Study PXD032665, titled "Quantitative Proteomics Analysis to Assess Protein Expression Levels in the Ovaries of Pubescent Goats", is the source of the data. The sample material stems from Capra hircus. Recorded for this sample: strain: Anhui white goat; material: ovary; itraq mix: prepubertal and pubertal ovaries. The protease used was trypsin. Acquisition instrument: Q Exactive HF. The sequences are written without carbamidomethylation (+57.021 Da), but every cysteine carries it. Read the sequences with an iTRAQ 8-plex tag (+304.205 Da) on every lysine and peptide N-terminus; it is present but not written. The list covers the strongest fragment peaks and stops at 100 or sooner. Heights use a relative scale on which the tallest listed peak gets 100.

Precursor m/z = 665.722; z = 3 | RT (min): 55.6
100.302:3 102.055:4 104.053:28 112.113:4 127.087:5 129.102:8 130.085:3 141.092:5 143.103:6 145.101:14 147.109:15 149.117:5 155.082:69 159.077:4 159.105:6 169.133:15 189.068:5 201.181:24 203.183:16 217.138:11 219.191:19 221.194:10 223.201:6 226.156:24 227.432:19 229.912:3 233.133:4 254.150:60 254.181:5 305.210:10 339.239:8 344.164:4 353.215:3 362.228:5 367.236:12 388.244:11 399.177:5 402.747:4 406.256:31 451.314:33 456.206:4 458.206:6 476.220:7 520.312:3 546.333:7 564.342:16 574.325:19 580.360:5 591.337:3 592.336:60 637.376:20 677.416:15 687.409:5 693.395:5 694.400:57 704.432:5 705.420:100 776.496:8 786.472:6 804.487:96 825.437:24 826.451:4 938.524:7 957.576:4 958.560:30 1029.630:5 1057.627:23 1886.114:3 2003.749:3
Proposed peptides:
* TWIVPGVLMGGEK | 99%
Monoisotopic mass: 1994.1484 Da | Cleavages seen: 11 of 12 | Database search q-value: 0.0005 | Neutral mass: 1994.144 Da | Specificity: one end was not made by the enzyme | Stretches of unproven order: P5-G6
Peaks accounted for:
102.055	imm(E)
104.053	imm(M)
127.087	int. PG-CO
155.082	int. PG
189.068	int. MG
254.150	int. VPG
305.210	cleaved tag
353.215	int. VPGV
406.256	b1+
451.314	y1+
564.342	a2+
574.325	b2-H2O+
580.360	y2+
592.336	b2+
637.376	y3+
687.409	b3-H2O+
694.400	y4+
705.420	b3+
776.496	a4+
786.472	b4-H2O+
804.487	b4+
825.437	y5+
938.524	y6+
958.560	b6+
1029.630	a7+
1057.627	b7+